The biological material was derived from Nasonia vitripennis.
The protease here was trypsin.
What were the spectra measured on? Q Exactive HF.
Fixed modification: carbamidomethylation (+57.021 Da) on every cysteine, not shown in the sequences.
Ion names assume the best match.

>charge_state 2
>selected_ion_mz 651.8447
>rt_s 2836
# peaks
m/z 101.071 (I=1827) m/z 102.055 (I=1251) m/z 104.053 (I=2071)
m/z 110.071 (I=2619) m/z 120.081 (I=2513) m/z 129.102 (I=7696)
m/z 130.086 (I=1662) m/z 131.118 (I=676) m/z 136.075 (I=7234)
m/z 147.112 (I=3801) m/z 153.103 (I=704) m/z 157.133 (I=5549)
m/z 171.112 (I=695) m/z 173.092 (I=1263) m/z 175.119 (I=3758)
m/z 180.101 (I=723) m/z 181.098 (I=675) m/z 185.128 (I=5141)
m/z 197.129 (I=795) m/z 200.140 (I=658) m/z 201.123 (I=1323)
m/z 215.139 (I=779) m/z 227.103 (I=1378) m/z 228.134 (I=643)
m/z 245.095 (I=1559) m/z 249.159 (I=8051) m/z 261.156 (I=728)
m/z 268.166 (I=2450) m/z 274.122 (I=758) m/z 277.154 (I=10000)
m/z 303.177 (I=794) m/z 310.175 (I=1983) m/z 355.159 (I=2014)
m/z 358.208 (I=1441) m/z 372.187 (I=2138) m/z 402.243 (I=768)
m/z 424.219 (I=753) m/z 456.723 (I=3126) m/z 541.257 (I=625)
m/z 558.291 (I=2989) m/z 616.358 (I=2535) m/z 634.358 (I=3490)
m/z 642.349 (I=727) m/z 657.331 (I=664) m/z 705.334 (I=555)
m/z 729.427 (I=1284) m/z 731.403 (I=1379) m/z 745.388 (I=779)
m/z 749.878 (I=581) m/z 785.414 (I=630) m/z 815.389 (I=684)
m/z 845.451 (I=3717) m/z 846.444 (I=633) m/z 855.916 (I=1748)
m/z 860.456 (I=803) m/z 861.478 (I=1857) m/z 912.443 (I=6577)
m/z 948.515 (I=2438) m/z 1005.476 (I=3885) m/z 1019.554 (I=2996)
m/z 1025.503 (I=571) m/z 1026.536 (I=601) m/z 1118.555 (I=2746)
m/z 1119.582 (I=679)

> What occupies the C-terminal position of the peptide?
That is arginine (R).

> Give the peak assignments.
a2: 157.13
b2: 185.13
y8: 1005.48
y1: 175.12
y7: 845.45
y9: 1118.56
imm. Q: 101.07
y6: 731.40
y2: 303.18
y3: 402.24

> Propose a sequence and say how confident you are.
AILCNDTLVQR [almost certain]

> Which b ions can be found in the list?
b2.

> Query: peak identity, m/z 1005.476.
Ion: y8. m/z: 1005.476. Corresponds to the last 8 residues (CNDTLVQR), charge 1+.

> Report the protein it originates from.
PRKCA-binding protein (100114364, A0A7M7H2G5), residues 215 to 225.

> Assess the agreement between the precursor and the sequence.
Calculated m/z: 651.8454; error: -1.0 ppm.